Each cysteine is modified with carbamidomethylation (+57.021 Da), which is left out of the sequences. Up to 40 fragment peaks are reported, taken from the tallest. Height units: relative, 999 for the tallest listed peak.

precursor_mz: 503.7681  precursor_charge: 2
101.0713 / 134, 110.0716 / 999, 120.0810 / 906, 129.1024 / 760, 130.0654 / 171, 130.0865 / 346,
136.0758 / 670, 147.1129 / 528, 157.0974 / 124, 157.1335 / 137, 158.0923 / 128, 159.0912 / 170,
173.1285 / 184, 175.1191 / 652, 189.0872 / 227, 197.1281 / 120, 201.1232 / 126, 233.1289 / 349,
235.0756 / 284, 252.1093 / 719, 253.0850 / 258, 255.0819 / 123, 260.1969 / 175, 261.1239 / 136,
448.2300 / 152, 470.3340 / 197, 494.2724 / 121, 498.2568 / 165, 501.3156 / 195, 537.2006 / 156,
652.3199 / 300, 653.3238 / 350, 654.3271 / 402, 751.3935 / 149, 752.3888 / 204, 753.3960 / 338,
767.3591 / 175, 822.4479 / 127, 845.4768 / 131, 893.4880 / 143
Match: PYM(ox)EPILK, 0.99
Modifications: oxidation on M3
Calculated monoisotopic mass: 1005.5205 Da
Mass error: +1.1 ppm
Intensity explained: 29%
Bond coverage: 4 of 7
Organism: Homo sapiens
Ion assignments: [(129.1024, "y1-H2O"), (136.0758, "Y immonium"), (147.1129, "y1"), (233.1289, "a2"), (130.0865, "y1-NH3"), (470.3340, "y4"), (260.1969, "y2"), (537.2006, "b4"), (261.1239, "b2"), (845.4768, "y7-CH4SO")]

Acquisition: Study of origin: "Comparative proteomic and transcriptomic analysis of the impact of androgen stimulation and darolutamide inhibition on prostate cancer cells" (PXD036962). The sample was taken from Homo sapiens. Sample details: strain: VCaP; material: prostate cancer cell line. Digestion enzyme: trypsin. The instrument was Q Exactive Plus, and the fragmentation method was HCD.